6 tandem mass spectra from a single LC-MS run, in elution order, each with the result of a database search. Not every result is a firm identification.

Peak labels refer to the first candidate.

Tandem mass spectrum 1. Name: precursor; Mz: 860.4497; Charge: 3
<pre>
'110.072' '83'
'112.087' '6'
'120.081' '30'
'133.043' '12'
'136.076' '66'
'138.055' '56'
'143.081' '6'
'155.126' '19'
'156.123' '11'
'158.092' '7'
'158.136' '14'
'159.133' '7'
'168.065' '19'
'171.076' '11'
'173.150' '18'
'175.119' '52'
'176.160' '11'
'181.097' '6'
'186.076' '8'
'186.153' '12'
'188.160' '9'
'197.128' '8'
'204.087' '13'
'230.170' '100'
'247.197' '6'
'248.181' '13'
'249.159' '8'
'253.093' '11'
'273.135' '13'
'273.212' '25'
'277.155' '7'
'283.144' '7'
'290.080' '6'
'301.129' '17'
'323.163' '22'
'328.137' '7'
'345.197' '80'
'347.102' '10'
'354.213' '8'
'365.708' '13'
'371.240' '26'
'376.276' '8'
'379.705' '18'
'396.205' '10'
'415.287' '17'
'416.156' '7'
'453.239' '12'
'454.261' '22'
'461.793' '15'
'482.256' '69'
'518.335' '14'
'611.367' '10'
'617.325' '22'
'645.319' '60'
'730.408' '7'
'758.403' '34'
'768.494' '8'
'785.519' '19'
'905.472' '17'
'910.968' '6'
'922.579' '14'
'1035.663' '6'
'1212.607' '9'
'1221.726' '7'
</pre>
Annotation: 110.072 -> imm(H) | 112.087 -> imm(R-17) | 120.081 -> imm(F) | 133.043 -> imm(C(cam)) | 136.076 -> imm(Y) | 158.092 -> y1-17 | 175.119 -> y1 | 197.128 -> int PV | 230.170 -> tag ion | 249.159 -> int YI-28 | 273.135 -> int HY-28 | 277.155 -> int YI | 290.080 -> int C[+57.0215]E | 301.129 -> int HY | 323.163 -> b3^2 | 345.197 -> b1 | 347.102 -> int C[+57.0215]EG | 354.213 -> y3-17 | 371.240 -> y3 | 379.705 -> b4^2 | 415.287 -> int GK[+229.1629] | 453.239 -> b5^2 | 454.261 -> a2 | 461.793 -> y6^2 | 482.256 -> b2 | 518.335 -> y7^2 | 611.367 -> y9^2 | 617.325 -> a3 | 645.319 -> b3 | 730.408 -> a4 | 758.403 -> b4 | 768.494 -> y5-17 | 785.519 -> y5 | 905.472 -> b5 | 910.968 -> y13^2 | 922.579 -> y6 | 1035.663 -> y7 | 1221.726 -> y9
Proposed sequence: [+229.1629]-DHYIFYC[+57.0215]EGELHGK[+229.1629]PVR as its M+1 isotope [99%]
Modified residues: a TMT 6/10/11-plex tag on the N-terminus, carbamidomethylation on C7 and a TMT 6/10/11-plex tag on K14
Explained intensity: 74%

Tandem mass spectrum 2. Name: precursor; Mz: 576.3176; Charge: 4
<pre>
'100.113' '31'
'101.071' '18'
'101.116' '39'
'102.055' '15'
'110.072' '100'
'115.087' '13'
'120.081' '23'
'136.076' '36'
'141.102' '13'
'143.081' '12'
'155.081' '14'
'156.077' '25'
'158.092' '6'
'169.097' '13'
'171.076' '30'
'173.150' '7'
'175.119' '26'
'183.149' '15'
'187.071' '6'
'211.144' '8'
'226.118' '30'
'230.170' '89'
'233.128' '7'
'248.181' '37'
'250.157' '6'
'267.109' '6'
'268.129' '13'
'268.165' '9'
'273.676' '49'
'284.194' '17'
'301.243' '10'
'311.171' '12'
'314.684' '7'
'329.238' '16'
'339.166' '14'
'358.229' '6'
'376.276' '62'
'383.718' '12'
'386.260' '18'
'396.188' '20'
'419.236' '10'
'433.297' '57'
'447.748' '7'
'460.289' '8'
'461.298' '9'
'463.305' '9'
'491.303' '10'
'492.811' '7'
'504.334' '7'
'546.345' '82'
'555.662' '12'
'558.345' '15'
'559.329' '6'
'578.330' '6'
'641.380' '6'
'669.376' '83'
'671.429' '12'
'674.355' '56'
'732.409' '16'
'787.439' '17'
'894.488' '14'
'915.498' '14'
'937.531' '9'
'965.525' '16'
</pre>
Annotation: 102.055 -> imm(E) | 226.118 -> int GPA | 230.170 -> tag ion | 268.129 -> int P[+15.9949]GP | 268.165 -> int GPL | 273.676 -> y3^2 | 301.243 -> a1 | 329.238 -> b1 | 339.166 -> int P[+15.9949]GPA | 376.276 -> y1 | 386.260 -> b2 | 396.188 -> int P[+15.9949]GPAG | 433.297 -> y2 | 546.345 -> y3 | 641.380 -> a5 | 669.376 -> b5 | 732.409 -> y5 | 894.488 -> b8 | 937.531 -> a9 | 965.525 -> b9
Proposed sequence: [+229.1629]-VGP[+15.9949]P[+15.9949]GPAGAP[+15.9949]GPAGPLGEP[+15.9949]GK[+229.1629] [35%]

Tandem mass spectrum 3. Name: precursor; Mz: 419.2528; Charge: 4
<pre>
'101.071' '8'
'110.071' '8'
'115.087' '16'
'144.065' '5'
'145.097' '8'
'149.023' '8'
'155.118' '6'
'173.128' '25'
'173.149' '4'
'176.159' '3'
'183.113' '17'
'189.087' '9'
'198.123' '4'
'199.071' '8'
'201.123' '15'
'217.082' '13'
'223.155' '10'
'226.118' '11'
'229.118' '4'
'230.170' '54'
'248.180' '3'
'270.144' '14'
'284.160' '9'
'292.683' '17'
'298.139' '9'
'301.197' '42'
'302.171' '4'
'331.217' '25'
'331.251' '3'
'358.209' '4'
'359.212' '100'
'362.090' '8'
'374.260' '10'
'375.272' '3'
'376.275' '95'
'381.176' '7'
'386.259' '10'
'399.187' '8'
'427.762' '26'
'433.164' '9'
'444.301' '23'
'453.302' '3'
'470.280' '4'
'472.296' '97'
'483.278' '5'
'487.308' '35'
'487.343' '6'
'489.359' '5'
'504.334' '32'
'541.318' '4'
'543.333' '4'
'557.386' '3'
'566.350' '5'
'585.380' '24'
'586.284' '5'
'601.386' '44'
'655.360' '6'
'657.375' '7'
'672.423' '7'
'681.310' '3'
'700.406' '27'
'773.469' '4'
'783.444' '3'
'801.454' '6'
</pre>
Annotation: 101.071 -> imm(Q) | 173.128 -> int TV-28 | 183.113 -> int TV-18 | 189.087 -> int DT-28 | 198.123 -> int PQ-28 | 199.071 -> int DT-18 | 201.123 -> int TV | 217.082 -> int DT | 226.118 -> int PQ | 229.118 -> int LD | 230.170 -> tag ion | 270.144 -> int TAP | 284.160 -> int TVT-18 | 292.683 -> y3-17^2 | 301.197 -> y3^2 | 302.171 -> int TVT | 331.217 -> a1 | 359.212 -> b1 | 376.275 -> y1 | 444.301 -> a2 | 472.296 -> b2 | 487.308 -> y2-17 | 504.334 -> y2 | 557.386 -> a3 | 585.380 -> b3 | 601.386 -> y3 | 672.423 -> y4 | 700.406 -> b4 | 773.469 -> y5 | 783.444 -> b5-18 | 801.454 -> b5
Proposed sequence: [+229.1629]-ELLDTVTAPQK[+229.1629] as its M+1 isotope [99%]
Modified residues: a TMT 6/10/11-plex tag on the N-terminus and a TMT 6/10/11-plex tag on K11
Explained intensity: 78%

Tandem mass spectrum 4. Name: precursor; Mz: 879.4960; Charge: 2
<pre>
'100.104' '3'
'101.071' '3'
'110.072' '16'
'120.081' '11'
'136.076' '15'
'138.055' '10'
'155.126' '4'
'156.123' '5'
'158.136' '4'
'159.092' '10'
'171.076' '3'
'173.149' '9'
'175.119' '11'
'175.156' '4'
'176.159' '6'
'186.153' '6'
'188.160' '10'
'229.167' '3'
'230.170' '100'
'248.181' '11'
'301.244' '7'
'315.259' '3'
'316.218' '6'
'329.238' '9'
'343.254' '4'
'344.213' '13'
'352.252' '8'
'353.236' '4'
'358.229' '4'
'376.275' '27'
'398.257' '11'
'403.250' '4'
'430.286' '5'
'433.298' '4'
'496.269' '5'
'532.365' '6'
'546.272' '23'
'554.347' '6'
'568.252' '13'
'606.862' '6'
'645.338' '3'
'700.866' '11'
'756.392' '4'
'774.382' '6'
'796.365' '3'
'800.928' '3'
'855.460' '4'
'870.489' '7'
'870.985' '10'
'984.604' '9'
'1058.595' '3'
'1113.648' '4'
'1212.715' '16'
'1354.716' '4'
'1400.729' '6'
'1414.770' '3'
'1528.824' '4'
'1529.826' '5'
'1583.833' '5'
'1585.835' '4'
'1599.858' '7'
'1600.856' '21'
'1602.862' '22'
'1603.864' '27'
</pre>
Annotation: 120.081 -> imm(F) | 230.170 -> tag ion | 316.218 -> a1 | 344.213 -> b1 | 376.275 -> y1 | 403.250 -> a2 | 532.365 -> y3 | 546.272 -> b3 | 606.862 -> y9^2 | 645.338 -> b4 | 796.365 -> b5 | 870.489 -> p-18^2 | 870.985 -> p-17^2 | 1113.648 -> y8 | 1212.715 -> y9 | 1414.770 -> y11
Proposed sequence: [+229.1629]-NSDVEIFAVGVK[+229.1629] + a sodium ion in place of a proton (+21.982 Da) (site open) [90%]

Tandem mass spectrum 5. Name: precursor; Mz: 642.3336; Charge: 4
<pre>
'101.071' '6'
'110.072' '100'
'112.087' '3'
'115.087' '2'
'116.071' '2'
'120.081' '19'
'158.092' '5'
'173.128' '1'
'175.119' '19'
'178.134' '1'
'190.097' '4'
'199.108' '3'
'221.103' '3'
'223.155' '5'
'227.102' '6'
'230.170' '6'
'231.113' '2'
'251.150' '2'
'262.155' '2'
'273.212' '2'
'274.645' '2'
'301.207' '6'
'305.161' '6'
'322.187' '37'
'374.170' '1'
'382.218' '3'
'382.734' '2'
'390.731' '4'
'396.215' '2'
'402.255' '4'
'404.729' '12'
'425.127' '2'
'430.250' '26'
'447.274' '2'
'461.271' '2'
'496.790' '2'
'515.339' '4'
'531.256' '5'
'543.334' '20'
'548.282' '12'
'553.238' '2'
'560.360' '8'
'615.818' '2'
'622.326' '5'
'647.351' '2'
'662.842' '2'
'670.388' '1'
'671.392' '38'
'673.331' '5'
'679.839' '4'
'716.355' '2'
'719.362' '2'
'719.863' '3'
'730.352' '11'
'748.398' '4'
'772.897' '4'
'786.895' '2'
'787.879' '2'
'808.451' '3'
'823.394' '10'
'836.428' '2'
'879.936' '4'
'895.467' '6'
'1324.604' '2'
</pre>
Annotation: 101.071 -> imm(Q) | 110.072 -> imm(H) | 112.087 -> imm(R-17) | 120.081 -> imm(F) | 158.092 -> y1-17 | 175.119 -> y1 | 199.108 -> int PE-28 | 223.155 -> int HI-28 | 227.102 -> int PE | 230.170 -> tag ion | 251.150 -> int HI | 273.212 -> a1 | 274.645 -> y4^2 | 301.207 -> b1 | 305.161 -> y2-17 | 322.187 -> y2 | 374.170 -> int PEF | 396.215 -> b5-17^2 | 402.255 -> a2 | 404.729 -> b5^2 | 425.127 -> int ATDD[+21.9819] | 430.250 -> b2 | 461.271 -> b6^2 | 496.790 -> b7^2 | 515.339 -> a3 | 531.256 -> y4-17 | 543.334 -> b3 | 548.282 -> y4 | 647.351 -> y5 | 671.392 -> b4 | 673.331 -> b10^2 | 679.839 -> y11^2 | 730.352 -> b11^2 | 748.398 -> y6 | 786.895 -> b12^2 | 787.879 -> y13^2 | 808.451 -> b5 | 823.394 -> y14^2 | 836.428 -> b13^2 | 879.936 -> y15^2 | 895.467 -> y7
Proposed sequence: [+229.1629]-AELQHIATDDNLVFTVPEFR with a sodium ion in place of a proton (+21.982 Da) (unlocalised) [90%]

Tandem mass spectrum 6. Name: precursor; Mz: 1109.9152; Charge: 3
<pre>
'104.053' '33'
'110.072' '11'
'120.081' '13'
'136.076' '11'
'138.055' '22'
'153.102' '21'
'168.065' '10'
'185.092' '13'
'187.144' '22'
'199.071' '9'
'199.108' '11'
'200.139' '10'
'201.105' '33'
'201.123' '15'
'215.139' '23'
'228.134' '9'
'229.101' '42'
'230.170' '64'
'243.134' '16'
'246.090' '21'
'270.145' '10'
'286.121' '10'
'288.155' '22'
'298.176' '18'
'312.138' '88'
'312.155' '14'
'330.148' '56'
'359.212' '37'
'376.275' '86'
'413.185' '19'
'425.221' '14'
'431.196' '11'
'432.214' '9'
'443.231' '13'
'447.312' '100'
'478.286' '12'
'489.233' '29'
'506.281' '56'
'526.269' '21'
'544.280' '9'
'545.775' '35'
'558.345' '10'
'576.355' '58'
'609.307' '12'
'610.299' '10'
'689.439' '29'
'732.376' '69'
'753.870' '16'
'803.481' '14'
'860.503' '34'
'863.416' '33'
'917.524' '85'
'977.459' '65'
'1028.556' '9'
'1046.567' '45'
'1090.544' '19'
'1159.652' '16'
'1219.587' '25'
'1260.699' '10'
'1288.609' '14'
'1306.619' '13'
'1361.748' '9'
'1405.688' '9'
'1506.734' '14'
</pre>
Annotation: 104.053 -> imm(M) | 120.081 -> imm(F) | 187.144 -> int TL-28 | 199.108 -> int TP | 200.139 -> int NL-28 | 201.123 -> int VT | 215.139 -> int TL | 228.134 -> int NL | 230.170 -> tag ion | 243.134 -> int LE | 246.090 -> int MN | 270.145 -> int SVT-18 | 288.155 -> int SVT | 298.176 -> int VTP | 359.212 -> b1 | 376.275 -> y1 | 447.312 -> y2 | 478.286 -> a2 | 506.281 -> b2 | 558.345 -> y3-18 | 576.355 -> y3 | 689.439 -> y4 | 732.376 -> b4 | 803.481 -> y5 | 860.503 -> y6 | 863.416 -> b5 | 917.524 -> y7 | 977.459 -> b6 | 1028.556 -> y8-18 | 1046.567 -> y8 | 1090.544 -> b7 | 1159.652 -> y9 | 1219.587 -> b8 | 1260.699 -> y10 | 1288.609 -> b9-18 | 1306.619 -> b9 | 1361.748 -> y11 | 1405.688 -> b10 | 1506.734 -> b11
Proposed sequence: [+229.1629]-EFPEMNLESVTPM[+15.9949]TLTTLEGGNLEAK[+229.1629] as its M+2 isotope [65%]; or [+229.1629]-EFPEMNLESVTP[+15.9949]MTLTTLEGGNLEAK[+229.1629] as its M+2 isotope [20%]
The fragments leave the site open.

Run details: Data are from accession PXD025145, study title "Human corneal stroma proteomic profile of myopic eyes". Biological source: Homo sapiens. Experimental condition: run type: fraction series; material: corneal stroma tissue (surgical lenticule); clinical group: myopia; tmt channels: low myopia (3 pools) and high myopia (3 pools); fraction: fraction 8. Proteolytic enzyme: trypsin. Which instrument and fragmentation? Q Exactive and HCD.